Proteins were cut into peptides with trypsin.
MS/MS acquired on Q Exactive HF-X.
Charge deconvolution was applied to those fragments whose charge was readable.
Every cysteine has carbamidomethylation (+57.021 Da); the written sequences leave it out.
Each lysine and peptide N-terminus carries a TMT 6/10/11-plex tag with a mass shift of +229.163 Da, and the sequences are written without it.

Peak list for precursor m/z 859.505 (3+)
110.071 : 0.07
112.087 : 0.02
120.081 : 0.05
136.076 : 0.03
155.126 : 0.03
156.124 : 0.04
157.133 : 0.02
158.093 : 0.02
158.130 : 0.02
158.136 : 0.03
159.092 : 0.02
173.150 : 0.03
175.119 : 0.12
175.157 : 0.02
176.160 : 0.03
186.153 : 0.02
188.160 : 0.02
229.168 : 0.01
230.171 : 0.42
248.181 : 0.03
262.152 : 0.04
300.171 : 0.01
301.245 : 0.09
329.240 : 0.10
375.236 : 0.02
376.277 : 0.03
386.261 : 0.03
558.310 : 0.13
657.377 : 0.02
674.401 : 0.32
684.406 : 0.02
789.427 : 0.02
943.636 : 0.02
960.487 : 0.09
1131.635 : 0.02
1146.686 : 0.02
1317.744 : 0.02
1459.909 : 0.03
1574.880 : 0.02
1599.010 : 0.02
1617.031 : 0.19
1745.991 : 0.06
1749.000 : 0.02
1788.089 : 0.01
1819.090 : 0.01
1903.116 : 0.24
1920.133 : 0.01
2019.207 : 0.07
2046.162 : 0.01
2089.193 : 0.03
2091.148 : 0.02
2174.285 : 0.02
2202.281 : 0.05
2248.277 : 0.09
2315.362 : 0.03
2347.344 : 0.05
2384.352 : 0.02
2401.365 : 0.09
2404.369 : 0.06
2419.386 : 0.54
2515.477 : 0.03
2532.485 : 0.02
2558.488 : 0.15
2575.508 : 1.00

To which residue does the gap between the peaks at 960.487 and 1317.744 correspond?
Here the gap is 357.257, a match for lysine (K) with a TMT 6/10/11-plex tag with its residue mass of 357.258.

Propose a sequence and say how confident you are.
VGGDVTSDKLKDWLISR
Conf.: high, 99%

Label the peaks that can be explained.
230.171 = whole tag, 674.401 = y5, 1903.116 = b12, 1617.031 = y9, 558.310 = b4, 175.119 = y1, 329.240 = b1, 2248.277 = y16, 301.245 = a1, 960.487 = b8, 2019.207 = y13, 2202.281 = b14, 262.152 = y2, 2315.362 = b15, 2089.193 = b13, 386.261 = b2, 159.092 = immonium W, 1146.686 = y7, 789.427 = y6, 943.636 = int(DKLK), 1317.744 = b9, 375.236 = y3, 657.377 = b5, 112.087 = immonium R-NH3, 1599.010 = y9-H2O, 2174.285 = a14, 158.093 = y1-NH3, 1920.133 = y12, 1819.090 = y11, 1788.089 = b11